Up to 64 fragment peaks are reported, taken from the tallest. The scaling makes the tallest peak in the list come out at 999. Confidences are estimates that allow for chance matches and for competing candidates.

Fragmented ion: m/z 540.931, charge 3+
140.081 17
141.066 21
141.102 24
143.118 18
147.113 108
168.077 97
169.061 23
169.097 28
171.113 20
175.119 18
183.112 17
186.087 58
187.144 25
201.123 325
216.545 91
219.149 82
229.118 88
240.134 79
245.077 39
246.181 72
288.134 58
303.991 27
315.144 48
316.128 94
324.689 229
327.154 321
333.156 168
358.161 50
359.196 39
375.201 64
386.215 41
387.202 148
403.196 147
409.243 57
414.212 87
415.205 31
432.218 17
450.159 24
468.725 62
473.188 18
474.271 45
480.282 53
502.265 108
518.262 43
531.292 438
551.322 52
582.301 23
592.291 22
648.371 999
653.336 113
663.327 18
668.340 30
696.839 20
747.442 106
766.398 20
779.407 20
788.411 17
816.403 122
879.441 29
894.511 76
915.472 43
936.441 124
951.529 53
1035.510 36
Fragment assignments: 147.113 [y1], 359.196 [y3], 936.441 [y9], 468.725 [y9^2], 1035.510 [y10], 518.262 [y10^2], 696.839 [y13^2], 229.118 [b2], 358.161 [b3], 473.188 [b4], 201.123 [a2]
Candidate: DLEDIVGGGDYKPDK [secure, 99%]
Calculated monoisotopic mass: 1619.7679 Da | Matched intensity: 16% | Backbone bonds with an ion: 7 of 14 | From protein: CD99 antigen-like protein 2 (CD99L2, A1A4K1) | Protein positions: 104-118 | Protein's organism: Bos taurus | Order not shown by the fragments: D1-L2, G7-K12, P13-D14

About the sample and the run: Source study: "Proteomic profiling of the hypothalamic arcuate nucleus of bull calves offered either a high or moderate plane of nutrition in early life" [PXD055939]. The sample material stems from Bos taurus. Conditions of this sample: material: hypothalamic arcuate nucleus. Protein digestion was performed with trypsin. Fragmentation was carried out by HCD, with Q Exactive HF as the instrument.